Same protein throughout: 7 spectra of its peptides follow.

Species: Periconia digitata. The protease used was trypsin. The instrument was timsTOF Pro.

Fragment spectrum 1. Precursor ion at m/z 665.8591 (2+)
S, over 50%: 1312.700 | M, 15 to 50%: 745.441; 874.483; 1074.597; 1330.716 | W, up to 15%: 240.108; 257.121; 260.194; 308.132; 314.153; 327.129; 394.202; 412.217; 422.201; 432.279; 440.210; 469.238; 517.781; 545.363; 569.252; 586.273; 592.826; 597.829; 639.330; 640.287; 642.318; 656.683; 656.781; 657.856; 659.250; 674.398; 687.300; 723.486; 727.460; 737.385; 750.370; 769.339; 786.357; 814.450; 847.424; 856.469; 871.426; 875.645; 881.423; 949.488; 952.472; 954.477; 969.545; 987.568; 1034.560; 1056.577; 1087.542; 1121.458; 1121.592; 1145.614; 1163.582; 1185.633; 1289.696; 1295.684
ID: QQSLEAEIATLK, probability 99%
Fragment assignments:
  257.121 b2
  260.194 y2
  327.129 b3-NH3
  432.279 y4
  440.210 b4-NH3
  545.363 y5
  569.252 b5-NH3
  586.273 b5
  592.826 y11-H2O^2+
  640.287 b6-NH3
  674.398 y6
  745.441 y7
  769.339 b7-NH3
  786.357 b7
  856.469 y8-H2O
  874.483 y8
  881.423 b8-H2O
  952.472 b9-H2O
  969.545 y9-H2O
  987.568 y9
  1056.577 y10-H2O
  1074.597 y10
  1185.633 y11-NH3
  1330.716 prec

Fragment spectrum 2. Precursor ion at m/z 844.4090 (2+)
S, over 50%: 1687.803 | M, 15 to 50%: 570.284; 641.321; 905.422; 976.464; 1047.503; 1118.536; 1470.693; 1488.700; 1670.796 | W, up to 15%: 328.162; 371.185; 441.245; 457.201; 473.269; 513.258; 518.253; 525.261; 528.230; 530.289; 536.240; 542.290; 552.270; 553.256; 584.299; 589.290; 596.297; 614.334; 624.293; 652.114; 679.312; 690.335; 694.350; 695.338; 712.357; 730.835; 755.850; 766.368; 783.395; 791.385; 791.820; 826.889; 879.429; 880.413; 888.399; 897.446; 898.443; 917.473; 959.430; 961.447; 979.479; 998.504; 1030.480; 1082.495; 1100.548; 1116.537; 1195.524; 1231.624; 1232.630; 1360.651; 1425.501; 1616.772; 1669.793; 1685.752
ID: AQQELAAANTTADDLR, probability 99%
Fragment assignments:
  328.162 b3
  457.201 b4
  518.253 y4
  542.290 a5
  552.270 b5-H2O
  553.256 b5-NH3
  570.284 b5
  589.290 y5
  624.293 b6-NH3
  641.321 b6
  690.335 y6
  694.350 b7-H2O
  695.338 b7-NH3
  712.357 b7
  766.368 b8-NH3
  783.395 b8
  791.385 y7
  879.429 b9-H2O
  880.413 b9-NH3
  888.399 y8-NH3
  897.446 b9
  905.422 y8
  959.430 y9-NH3
  976.464 y9
  1030.480 y10-NH3
  1047.503 y10
  1082.495 b11-NH3
  1118.536 y11
  1231.624 y12
  1360.651 y13
  1470.693 y14-H2O
  1488.700 y14
  1616.772 y15
  1687.803 prec

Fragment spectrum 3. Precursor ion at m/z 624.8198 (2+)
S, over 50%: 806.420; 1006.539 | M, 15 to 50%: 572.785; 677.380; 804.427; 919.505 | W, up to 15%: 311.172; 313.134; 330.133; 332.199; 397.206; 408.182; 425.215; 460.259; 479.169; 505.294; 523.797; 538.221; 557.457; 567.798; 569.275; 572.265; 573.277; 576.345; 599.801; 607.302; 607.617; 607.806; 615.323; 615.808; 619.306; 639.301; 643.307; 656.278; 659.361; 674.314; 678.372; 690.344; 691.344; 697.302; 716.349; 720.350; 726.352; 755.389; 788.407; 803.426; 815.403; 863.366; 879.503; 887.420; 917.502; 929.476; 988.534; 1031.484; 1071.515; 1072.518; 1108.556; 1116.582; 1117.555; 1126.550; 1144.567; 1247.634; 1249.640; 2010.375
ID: NQSLETAATSVK, probability 99%
Fragment assignments:
  425.215 b4-H2O
  460.259 y9^2+
  505.294 y5
  567.798 y11^2+
  572.265 b5
  576.345 y6
  615.808 prec-H2O^2+
  656.278 b6-NH3
  659.361 y7-H2O
  677.380 y7
  726.352 b7-H2O
  788.407 y8-H2O
  806.420 y8
  919.505 y9
  988.534 y10-H2O
  1006.539 y10
  1116.582 y11-H2O
  1117.555 y11-NH3

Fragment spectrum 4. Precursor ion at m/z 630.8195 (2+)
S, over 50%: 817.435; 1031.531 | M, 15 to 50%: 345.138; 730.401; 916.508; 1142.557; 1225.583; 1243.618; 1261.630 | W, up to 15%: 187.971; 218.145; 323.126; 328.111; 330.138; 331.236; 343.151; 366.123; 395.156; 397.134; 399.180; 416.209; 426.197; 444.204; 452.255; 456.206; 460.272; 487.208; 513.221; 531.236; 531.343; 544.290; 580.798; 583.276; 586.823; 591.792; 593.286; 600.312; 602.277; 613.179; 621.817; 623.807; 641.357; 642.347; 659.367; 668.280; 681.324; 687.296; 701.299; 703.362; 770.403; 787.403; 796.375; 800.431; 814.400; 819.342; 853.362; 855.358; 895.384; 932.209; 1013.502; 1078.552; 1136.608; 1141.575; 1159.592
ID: TQDVSAQAEIAK, probability 99%
Fragment assignments:
  218.145 y2
  328.111 b3-NH3
  331.236 y3
  345.138 b3
  416.209 a4
  426.197 b4-H2O
  444.204 b4
  460.272 y4
  513.221 b5-H2O
  531.236 b5
  602.277 b6
  621.817 prec-H2O^2+
  641.357 y6-H2O
  642.347 y6-NH3
  659.367 y6
  730.401 y7
  817.435 y8
  916.508 y9
  1013.502 y10-H2O
  1031.531 y10
  1141.575 y11-H2O
  1142.557 y11-NH3
  1159.592 y11

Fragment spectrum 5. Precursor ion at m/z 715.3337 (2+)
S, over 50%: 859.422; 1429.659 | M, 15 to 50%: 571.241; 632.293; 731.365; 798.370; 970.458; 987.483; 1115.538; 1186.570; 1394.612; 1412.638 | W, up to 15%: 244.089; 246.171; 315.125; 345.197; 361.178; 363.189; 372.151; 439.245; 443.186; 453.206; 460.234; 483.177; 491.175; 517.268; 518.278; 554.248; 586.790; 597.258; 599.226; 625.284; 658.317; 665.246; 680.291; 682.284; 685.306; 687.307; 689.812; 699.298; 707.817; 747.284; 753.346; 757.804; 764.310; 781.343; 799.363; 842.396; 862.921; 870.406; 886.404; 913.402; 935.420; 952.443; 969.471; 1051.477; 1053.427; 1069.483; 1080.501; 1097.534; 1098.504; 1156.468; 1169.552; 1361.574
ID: DQAQQQVDGVDAR, probability 99%
Fragment assignments:
  244.089 b2
  315.125 b3
  361.178 y3
  443.186 b4
  517.268 y5
  571.241 b5
  632.293 y6
  682.284 b6-NH3
  699.298 b6
  731.365 y7
  781.343 b7-NH3
  798.370 b7
  842.396 y8-NH3
  859.422 y8
  913.402 b8
  969.471 y9-H2O
  970.458 y9-NH3
  987.483 y9
  1051.477 b10-H2O
  1069.483 b10
  1097.534 y10-H2O
  1098.504 y10-NH3
  1115.538 y10
  1169.552 y11-NH3
  1186.570 y11
  1429.659 prec

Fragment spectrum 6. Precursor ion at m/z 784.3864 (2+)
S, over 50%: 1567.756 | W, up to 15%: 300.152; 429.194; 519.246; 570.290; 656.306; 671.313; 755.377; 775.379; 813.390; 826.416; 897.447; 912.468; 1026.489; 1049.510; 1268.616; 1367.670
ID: AEVELEAAVHSADAR, probability 99%
Fragment assignments:
  300.152 b3
  429.194 b4
  519.246 y5
  570.290 y11^2+
  656.306 y6
  671.313 b6
  755.377 y7
  775.379 prec-H2O^2+
  813.390 b8
  826.416 y8
  897.447 y9
  912.468 b9
  1026.489 y10
  1049.510 b10
  1268.616 y12
  1367.670 y13
  1567.756 prec

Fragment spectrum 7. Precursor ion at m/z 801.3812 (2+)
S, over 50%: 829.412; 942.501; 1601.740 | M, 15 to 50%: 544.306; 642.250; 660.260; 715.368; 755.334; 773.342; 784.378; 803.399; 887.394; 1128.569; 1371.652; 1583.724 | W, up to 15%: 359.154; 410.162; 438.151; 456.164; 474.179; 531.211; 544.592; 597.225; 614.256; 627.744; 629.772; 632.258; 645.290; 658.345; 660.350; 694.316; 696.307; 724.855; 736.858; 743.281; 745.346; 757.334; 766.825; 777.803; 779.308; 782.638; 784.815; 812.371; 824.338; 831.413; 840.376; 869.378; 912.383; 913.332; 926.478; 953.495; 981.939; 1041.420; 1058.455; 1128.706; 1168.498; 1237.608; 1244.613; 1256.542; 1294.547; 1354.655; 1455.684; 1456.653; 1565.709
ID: ETQDWINGNPTAQK, probability 99%
Fragment assignments:
  359.154 b3
  456.164 b4-H2O
  474.179 b4
  544.306 y5
  642.250 b5-H2O
  658.345 y6
  660.260 b5
  715.368 y7
  736.858 y13^2+
  745.346 a6
  755.334 b6-H2O
  773.342 b6
  812.371 y8-NH3
  829.412 y8
  869.378 b7-H2O
  887.394 b7
  942.501 y9
  1041.420 b9-NH3
  1058.455 b9
  1128.569 y10
  1256.542 b11
  1354.655 y12-NH3
  1371.652 y12
  1455.684 y13-NH3
  1601.740 prec

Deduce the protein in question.
Nucleoprotein TPR/MLP1 domain-containing protein (PDIGIT_LOCUS3805, A0A9W4U7B5).